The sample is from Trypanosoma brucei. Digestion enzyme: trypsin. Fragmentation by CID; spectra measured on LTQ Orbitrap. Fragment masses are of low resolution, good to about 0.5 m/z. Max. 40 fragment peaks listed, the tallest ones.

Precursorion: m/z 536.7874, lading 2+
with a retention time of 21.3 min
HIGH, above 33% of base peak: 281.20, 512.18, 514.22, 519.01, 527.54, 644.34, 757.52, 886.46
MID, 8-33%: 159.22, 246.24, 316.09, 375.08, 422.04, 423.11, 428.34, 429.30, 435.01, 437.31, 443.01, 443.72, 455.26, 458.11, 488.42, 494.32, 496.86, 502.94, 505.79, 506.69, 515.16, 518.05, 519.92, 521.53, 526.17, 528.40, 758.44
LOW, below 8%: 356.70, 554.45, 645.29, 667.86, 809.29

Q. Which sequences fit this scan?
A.
1) SVELTPAEAR (0.99)

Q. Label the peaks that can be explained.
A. a2 159.22; y2 246.24; b3 316.09; y4-H2O 428.34; y8++ 443.72; p-H2O++ 527.54; y6 644.34; y6 M+1 645.29; y7 757.52; y7 M+1 758.44; y8 886.46